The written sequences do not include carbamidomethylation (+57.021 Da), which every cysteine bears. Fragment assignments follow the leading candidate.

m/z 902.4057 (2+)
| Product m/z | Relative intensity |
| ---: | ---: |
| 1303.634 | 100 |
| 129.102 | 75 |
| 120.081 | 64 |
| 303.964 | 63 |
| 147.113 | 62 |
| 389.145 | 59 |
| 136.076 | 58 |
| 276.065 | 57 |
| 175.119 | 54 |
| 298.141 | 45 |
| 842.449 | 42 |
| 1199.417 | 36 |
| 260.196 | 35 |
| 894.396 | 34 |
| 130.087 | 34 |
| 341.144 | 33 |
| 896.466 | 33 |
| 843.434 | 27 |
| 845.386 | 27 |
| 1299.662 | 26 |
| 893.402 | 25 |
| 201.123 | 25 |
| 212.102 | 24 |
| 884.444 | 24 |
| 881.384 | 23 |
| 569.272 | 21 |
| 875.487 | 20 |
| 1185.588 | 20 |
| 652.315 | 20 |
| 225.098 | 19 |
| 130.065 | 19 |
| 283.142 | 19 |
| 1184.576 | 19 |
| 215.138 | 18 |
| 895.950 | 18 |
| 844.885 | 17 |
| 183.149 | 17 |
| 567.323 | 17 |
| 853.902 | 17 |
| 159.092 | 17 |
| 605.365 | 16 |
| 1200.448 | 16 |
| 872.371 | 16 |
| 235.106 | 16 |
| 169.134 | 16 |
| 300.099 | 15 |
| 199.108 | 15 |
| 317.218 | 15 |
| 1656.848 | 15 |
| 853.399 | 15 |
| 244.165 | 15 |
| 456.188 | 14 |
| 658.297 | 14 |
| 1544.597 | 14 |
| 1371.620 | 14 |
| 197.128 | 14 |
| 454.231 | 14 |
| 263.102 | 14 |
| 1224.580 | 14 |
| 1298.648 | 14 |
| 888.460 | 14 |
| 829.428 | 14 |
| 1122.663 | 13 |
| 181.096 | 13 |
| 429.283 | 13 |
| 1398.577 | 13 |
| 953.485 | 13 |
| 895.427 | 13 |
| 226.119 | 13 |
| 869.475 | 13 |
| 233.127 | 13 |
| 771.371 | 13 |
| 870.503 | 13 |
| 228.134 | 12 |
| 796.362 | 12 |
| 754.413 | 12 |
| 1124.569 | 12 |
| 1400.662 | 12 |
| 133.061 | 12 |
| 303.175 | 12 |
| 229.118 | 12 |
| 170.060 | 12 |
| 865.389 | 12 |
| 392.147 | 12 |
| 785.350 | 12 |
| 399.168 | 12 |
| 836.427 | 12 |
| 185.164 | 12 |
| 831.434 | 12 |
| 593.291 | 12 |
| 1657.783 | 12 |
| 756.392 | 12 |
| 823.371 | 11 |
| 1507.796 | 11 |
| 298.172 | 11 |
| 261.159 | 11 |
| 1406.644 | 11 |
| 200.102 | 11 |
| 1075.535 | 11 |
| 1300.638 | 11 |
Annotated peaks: [(147.113, "y1 +K"), (260.196, "y2 +I"), (605.365, "y5 +PTF"), (756.392, "y6 +E(na)"), (869.475, "y7 +L"), (844.885, "y13++"), (276.065, "b2 +DC"), (1544.597, "b12"), (129.102, "y1-H2O"), (130.087, "y1-NH3"), (120.081, "immonium F"), (845.386, "y13++ isotope")]
Assignment: DCEECIQLEPTFIK plus a sodium ion in place of a proton (+21.982 Da), site not determined [90%]
From protein: Stress-induced-phosphoprotein 1 (STIP1, P31948) | Taxon: Homo sapiens | Measured neutral mass: 1802.797 Da

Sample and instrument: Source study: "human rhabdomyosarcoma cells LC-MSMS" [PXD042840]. Source organism: Homo sapiens. Experimental condition: strain: RD cell line; EV-A71 strain H; material: cells; medium: DMEM with 2% FBS; treatment: EV-A71 infection + Pien Tze Huang; dose: 20 µg/mL Pien Tze Huang; MOI 0.01; time: 24 h. Digest: trypsin. How were the spectra acquired? On Q Exactive HF, using HCD.